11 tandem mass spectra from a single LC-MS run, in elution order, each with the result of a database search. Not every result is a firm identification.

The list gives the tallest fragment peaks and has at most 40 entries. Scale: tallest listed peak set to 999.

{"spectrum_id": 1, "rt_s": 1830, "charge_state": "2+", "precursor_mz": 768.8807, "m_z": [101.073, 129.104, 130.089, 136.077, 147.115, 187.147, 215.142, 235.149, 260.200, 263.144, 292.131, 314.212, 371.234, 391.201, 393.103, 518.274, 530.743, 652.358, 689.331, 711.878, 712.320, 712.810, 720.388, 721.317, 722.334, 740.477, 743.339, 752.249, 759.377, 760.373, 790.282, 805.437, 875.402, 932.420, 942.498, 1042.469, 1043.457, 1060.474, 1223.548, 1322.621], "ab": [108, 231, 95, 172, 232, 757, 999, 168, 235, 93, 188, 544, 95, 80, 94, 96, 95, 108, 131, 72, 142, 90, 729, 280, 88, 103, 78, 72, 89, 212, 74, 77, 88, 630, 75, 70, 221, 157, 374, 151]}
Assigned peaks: 147.115 is y_1 +K; 689.331 is y_7; 760.373 is y_8 +A; 875.402 is y_9 +D; 932.420 is y_10 +G; 1060.474 is y_11 +Q; 530.743 is y_11^2+; 1223.548 is y_12 +Y; 1322.621 is y_13 +V; 215.142 is b_2 +TI; 314.212 is b_3 +V; 129.104 is y_1-H2O; 130.089 is y_1-NH3; 743.339 is y_8-NH3; 1042.469 is y_11-H2O; 1043.457 is y_11-NH3; 759.377 is b_7-H2O; 187.147 is a_2; 235.149 is int(VY-CO); 263.144 is int(VY); 292.131 is int(YQ); 391.201 is int(VYQ); 101.073 is Imm-Q; 136.077 is Imm-Y
Possible peptides:
1. TIVYQGDAGN(+0.98)GQNAK	low
2. TIVYQGDAGNGQN(+0.98)AK	very low
3. TIVYQGDAGNGQ(+0.98)NAK	very low

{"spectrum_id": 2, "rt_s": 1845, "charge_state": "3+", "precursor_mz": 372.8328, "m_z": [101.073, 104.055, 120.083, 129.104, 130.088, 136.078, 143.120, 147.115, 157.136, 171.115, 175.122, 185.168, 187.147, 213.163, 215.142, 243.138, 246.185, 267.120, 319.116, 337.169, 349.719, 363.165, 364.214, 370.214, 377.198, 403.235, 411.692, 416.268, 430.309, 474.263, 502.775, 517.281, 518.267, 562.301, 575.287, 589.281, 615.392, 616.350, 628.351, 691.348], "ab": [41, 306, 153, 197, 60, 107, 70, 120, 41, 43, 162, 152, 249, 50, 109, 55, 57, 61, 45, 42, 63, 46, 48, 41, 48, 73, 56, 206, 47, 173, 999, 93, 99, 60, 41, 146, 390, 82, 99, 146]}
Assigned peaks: 147.115 is y_1 +K; 363.165 is y_5^2+; 411.692 is y_6^2+ +P; 130.088 is y_1-NH3; 267.120 is a_2; 104.055 is Imm-M; 136.078 is Imm-Y
Possible peptides:
1. MYPHYMM(+15.99)K	very low
2. MYPHYM(+15.99)MK	very low

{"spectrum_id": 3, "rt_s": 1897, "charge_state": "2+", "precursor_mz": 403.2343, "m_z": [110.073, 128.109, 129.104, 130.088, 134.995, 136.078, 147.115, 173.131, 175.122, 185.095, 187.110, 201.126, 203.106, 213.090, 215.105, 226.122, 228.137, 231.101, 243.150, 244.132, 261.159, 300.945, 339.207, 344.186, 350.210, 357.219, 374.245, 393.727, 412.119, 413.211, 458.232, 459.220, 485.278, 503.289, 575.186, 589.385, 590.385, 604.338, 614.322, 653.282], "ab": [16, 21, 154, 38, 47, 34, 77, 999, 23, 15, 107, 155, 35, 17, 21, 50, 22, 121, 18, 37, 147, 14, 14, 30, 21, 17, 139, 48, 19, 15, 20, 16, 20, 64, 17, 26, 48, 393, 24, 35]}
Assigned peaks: 147.115 is y_1 +K; 261.159 is y_2 +N; 374.245 is y_3 +L; 503.289 is y_4 +E; 604.338 is y_5 +T; 201.126 is b_2 +SL; 129.104 is y_1-H2O; 130.088 is y_1-NH3; 243.150 is y_2-H2O; 244.132 is y_2-NH3; 357.219 is y_3-NH3; 485.278 is y_4-H2O; 350.210 is y_6-H2O^2+; 413.211 is b_4-H2O; 173.131 is a_2; 393.727 is precursor-H2O^2+; 203.106 is int(TE-CO); 213.090 is int(TE-H2O); 228.137 is int(LN); 231.101 is int(TE); 344.186 is int(LTE); 458.232 is int(TELN)
Possible peptides:
1. SLTELNK with an M+1 precursor	very high
Molecular formula: C34H61N9O13 | Calculated monoisotopic mass: 803.4389 Da | Order taken from the database: S1-L2

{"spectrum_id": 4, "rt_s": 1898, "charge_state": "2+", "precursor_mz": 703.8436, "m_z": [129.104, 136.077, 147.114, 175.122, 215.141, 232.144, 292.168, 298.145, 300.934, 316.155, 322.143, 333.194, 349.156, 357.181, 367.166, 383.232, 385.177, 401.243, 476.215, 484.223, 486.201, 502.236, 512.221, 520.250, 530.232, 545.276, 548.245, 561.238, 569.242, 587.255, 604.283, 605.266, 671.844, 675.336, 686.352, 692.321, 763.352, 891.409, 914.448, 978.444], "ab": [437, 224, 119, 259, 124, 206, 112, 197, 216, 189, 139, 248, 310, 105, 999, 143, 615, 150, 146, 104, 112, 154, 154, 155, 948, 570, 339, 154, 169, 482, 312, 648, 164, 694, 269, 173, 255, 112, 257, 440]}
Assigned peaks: 175.122 is y_1 +R; 333.194 is y_3 +GT; 545.276 is y_5 +PD; 692.321 is y_6 +M(+15.99); 763.352 is y_7 +A; 891.409 is y_8 +Q; 978.444 is y_9 +S; 316.155 is b_3 +LN(+0.98)S; 914.448 is y_9-CH4SO; 298.145 is b_3-H2O; 671.844 is precursor-CH4SO^2+
Possible peptides:
1. LN(+0.98)SISQAM(+15.99)PDGTR	very high
Molecular formula: C56H95N17O23S | Calculated monoisotopic mass: 1405.6507 Da | Order taken from the database: L1-S3, P9-D10, G11-T12

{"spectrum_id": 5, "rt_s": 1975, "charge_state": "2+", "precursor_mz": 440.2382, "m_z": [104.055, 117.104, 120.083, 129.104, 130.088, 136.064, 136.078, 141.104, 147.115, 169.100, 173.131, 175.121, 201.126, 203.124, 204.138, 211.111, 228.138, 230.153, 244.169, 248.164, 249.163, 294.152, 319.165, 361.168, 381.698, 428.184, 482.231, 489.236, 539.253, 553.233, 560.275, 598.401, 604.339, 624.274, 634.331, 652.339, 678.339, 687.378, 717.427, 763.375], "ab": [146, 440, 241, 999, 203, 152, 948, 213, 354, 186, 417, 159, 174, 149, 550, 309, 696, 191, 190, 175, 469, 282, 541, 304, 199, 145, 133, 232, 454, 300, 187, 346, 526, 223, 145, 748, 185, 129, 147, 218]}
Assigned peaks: -
Possible peptides: no peptide assigned

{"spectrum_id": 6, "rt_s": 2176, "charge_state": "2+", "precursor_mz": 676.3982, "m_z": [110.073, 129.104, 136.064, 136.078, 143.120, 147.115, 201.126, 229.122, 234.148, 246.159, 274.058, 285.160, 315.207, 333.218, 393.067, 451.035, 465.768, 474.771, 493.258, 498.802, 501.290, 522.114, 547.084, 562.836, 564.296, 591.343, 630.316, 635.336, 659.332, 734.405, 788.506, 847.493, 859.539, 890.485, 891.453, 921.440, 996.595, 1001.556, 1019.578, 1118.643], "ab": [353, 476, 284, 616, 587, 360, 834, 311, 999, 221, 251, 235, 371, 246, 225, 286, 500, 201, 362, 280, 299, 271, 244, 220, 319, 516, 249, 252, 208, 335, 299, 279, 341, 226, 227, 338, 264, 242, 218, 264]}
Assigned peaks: 147.115 is y_1 +K; 234.148 is y_2 +S; 333.218 is y_3 +V; 788.506 is y_8; 859.539 is y_9 +A; 996.595 is y_10 +H; 498.802 is y_10^2+; 562.836 is y_12^2+ +GA; 591.343 is y_13^2+ +G; 285.160 is b_3 +(+57.02)-LGG; 493.258 is b_5 +AH; 564.296 is b_6 +A; 635.336 is b_7 +A; 734.405 is b_8 +V; 847.493 is b_9 +I; 474.771 is b_10^2+ +T; 1019.578 is b_11 +A; 1118.643 is b_12 +V; 129.104 is y_1-H2O; 315.207 is y_3-H2O; 465.768 is b_10-H2O^2+; 501.290 is b_11-H2O^2+; 143.120 is a_1; 110.073 is Imm-H
Possible peptides:
1. (+57.02)-LGGAHAAVITAVSK	high
Molecular formula: C59H102N18O18 | Calculated monoisotopic mass: 1350.7619 Da | Order taken from the database: none

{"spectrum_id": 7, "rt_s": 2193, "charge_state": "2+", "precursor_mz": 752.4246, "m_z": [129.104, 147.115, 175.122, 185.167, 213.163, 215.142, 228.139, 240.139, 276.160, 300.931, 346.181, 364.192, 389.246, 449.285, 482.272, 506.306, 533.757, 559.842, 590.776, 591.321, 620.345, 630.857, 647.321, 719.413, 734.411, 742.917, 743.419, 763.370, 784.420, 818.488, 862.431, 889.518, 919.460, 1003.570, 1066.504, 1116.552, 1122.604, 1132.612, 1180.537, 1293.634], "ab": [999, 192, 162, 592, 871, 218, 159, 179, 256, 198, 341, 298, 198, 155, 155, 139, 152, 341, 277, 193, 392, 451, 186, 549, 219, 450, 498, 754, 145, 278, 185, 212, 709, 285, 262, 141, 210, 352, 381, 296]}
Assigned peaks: 175.122 is y_1 +R; 620.345 is y_6; 719.413 is y_7 +V; 818.488 is y_8 +V; 889.518 is y_9 +A; 1003.570 is y_10 +N; 1132.612 is y_11 +E; 630.857 is y_12^2+ +K; 784.420 is b_7; 482.272 is b_4-H2O; 215.142 is a_2; 742.917 is precursor-H2O^2+; 743.419 is precursor-NH3^2+
Possible peptides:
1. ELKENAVVGTSSLR with an M+1 precursor	very high
Molecular formula: C63H111N19O23 | Calculated monoisotopic mass: 1501.8100 Da | Order taken from the database: E1-L2, G9-L13

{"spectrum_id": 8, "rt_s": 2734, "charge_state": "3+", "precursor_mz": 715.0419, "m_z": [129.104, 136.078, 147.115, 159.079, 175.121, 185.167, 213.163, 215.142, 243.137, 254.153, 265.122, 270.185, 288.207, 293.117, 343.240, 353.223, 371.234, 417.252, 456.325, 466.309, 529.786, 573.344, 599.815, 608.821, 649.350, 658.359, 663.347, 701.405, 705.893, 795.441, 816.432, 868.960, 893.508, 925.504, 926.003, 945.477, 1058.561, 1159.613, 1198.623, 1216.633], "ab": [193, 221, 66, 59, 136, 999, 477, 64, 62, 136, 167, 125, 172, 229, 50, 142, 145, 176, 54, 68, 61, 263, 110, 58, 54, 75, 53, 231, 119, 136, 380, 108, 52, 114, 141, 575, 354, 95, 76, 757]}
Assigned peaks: 147.115 is y_1 +K; 1058.561 is y_9; 795.441 is y_13^2+; 868.960 is y_14^2+ +M(+15.99); 925.504 is y_15^2+ +I; 293.117 is b_2 +YE; 129.104 is y_1-H2O; 893.508 is y_15-CH4SO^2+; 265.122 is a_2; 136.078 is Imm-Y; 926.003 is y_15^2+ 13C
Possible peptides:
1. YEIM(+15.99)YIVRPDIEEEAKK with an M+1 precursor	high
Molecular formula: C96H152N22O31S | Calculated monoisotopic mass: 2141.0715 Da | Order taken from the database: Y1-E2, Y5-R8, P9-K16

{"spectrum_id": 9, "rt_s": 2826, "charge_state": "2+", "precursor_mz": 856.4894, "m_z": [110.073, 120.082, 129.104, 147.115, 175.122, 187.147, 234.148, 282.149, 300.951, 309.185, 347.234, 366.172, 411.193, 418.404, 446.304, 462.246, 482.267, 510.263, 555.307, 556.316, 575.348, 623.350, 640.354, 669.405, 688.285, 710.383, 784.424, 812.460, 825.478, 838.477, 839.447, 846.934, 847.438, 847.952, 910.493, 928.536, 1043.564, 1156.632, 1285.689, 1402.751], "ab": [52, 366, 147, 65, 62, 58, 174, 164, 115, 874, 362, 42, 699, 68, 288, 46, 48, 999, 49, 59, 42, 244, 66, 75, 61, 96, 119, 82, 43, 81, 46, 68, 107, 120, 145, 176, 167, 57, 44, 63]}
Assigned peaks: 175.122 is y_1 +R; 928.536 is y_9; 1043.564 is y_10 +N(+0.98); 1156.632 is y_11 +L; 1285.689 is y_12 +E; 556.316 is b_5; 669.405 is b_6 +L; 784.424 is b_7 +N(+0.98)
Possible peptides:
1. KGLQELN(+0.98)GEQALALAR	moderate

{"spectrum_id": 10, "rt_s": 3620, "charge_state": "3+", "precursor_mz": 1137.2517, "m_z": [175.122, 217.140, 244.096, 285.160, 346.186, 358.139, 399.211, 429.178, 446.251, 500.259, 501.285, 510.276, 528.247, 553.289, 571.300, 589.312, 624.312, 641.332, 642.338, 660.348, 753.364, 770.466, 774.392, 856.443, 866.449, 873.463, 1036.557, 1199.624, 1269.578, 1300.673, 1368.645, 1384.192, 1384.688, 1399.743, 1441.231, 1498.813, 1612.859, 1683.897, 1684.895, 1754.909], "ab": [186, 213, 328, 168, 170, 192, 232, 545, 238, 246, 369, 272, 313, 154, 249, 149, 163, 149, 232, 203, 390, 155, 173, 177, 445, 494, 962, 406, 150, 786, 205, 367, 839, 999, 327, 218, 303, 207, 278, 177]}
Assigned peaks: 175.122 is y_1 +R; 770.466 is y_8; 1384.192 is y_26^2+; 244.096 is b_2 +NE; 358.139 is b_3 +N; 429.178 is b_4 +A; 528.247 is b_5 +V; 641.332 is b_6 +L; 624.312 is b_6-NH3; 642.338 is b_6 13C; 1384.688 is y_26^2+ 13C
Possible peptides:
1. NENAVLPVSAYMDGSHYGIEDVYLGTPAVIGR with an M+2 precursor	low

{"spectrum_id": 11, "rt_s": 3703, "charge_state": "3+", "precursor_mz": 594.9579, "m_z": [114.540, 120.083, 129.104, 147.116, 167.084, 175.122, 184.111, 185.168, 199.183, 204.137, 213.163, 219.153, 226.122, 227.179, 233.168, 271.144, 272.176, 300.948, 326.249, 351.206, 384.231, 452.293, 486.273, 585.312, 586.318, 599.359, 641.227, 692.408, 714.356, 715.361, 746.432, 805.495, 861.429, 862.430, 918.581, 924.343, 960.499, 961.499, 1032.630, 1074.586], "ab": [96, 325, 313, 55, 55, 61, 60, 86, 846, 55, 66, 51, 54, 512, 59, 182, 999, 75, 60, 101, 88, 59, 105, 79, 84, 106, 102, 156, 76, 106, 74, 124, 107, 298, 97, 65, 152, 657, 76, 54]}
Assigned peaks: 175.122 is y_1 +R; 272.176 is y_2 +P; 486.273 is y_4 +VD; 599.359 is y_5 +I; 746.432 is y_6 +F; 641.227 is b_5; 924.343 is b_8 +PDA; 120.083 is Imm-F
Possible peptides:
1. EMQDIPDALFIVDPR with an aluminium ion in place of three protons (+23.958 Da) (unlocalised)	high

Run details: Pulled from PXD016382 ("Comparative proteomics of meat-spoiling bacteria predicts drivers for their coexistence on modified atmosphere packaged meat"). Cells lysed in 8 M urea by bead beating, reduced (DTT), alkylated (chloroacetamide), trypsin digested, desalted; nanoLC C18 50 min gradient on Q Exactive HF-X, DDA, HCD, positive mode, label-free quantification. Experimental condition: material: bacterial cells; medium: meat simulation medium; time: exponential growth phase. The peptides come from proteins digested with trypsin. Fragmentation by HCD; spectra measured on Q Exactive HF-X.